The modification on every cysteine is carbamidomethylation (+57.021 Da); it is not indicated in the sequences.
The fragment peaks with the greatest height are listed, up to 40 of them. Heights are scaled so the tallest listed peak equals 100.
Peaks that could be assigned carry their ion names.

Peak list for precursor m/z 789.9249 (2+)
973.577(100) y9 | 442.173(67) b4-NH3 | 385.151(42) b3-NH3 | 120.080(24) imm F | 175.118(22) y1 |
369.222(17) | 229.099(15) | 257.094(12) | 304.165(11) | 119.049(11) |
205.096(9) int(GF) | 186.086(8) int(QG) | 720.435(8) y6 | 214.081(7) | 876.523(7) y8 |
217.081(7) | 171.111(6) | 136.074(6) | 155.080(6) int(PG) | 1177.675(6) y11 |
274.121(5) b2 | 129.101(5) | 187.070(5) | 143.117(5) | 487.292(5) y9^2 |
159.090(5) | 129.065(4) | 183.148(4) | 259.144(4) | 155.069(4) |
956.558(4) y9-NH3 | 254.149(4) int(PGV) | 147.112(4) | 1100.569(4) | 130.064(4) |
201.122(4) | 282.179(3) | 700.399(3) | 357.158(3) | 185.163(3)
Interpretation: CIQGFPGVSFVLVR (prob. 90%)
Mods: only the fixed ones | Molecular formula: C73H115N19O18S | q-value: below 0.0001 | Protein match: 2-aminoethylphosphonate--pyruvate transaminase (phnW, A0A0K2G858) | Residues: 192-205 | Organism: Nitrospira moscoviensis | Neutral mass: 1577.835 Da | Order taken from the database: C1-I2, G4-F5, G7-V8, S9-V13

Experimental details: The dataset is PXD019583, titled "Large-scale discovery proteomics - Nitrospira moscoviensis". The specimen is from Nitrospira moscoviensis. Sample details: run type: fraction series; strain: M-1; genome: NZ_CP011801.1; material: cells; medium: NOB mineral salts medium with nitrite; setting: membrane bioreactor, steady state; extract: soluble protein fraction, high pH reversed-phase fractionated; fraction: high pH fraction 8. Peptides were produced with trypsin as the protease. Acquisition instrument: Q Exactive.